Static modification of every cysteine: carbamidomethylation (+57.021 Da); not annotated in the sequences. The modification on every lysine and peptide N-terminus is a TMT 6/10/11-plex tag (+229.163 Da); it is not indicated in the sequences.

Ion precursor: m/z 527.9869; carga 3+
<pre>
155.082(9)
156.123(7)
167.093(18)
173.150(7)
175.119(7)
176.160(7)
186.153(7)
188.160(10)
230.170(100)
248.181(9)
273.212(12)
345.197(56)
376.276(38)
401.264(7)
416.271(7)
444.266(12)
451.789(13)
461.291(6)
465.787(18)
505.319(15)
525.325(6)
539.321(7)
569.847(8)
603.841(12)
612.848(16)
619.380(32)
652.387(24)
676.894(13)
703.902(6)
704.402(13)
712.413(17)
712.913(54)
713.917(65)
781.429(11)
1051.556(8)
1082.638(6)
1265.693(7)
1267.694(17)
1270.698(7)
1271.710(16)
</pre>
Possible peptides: {"DVKEFEK": "very strong, 99%"}
Precursor mass error: +0.4 ppm | Matched intensity: 49% | Cleavages seen: 6 of 6 | Neutral mass: 1580.939 Da | Order taken from the database: none
Ions assigned:
<pre>
155.082(9) [unassigned]
156.123(7) [unassigned]
167.093(18) [unassigned]
173.150(7) [unassigned]
175.119(7) [unassigned]
176.160(7) [unassigned]
186.153(7) [unassigned]
188.160(10) [unassigned]
230.170(100) [tag ion]
248.181(9) [unassigned]
273.212(12) [unassigned]
345.197(56) [b1]
376.276(38) [y1]
401.264(7) [b3++]
416.271(7) [a2]
444.266(12) [b2]
451.789(13) [unassigned]
461.291(6) [unassigned]
465.787(18) [b4++]
505.319(15) [y2]
525.325(6) [unassigned]
539.321(7) [b5++]
569.847(8) [y5++]
603.841(12) [b6++]
612.848(16) [unassigned]
619.380(32) [y6++]
652.387(24) [y3]
676.894(13) [unassigned]
703.902(6) [unassigned]
704.402(13) [unassigned]
712.413(17) [unassigned]
712.913(54) [unassigned]
713.917(65) [unassigned]
781.429(11) [y4]
1051.556(8) [unassigned]
1082.638(6) [unassigned]
1265.693(7) [unassigned]
1267.694(17) [unassigned]
1270.698(7) [unassigned]
1271.710(16) [unassigned]
</pre>

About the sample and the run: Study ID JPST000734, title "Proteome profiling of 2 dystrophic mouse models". This one is from Mus musculus. Sample details: strain: C57BL/6 background; material: tibialis anterior muscle; health: mixed: healthy and Duchenne muscular dystrophy models; multiplexed genotypes: wild type, mdx, mdx52 (3 mice each); fraction: IEF fraction 66. Peptides were generated by digestion with trypsin. Mass spectrometer: Q Exactive. Fragmentation method: HCD.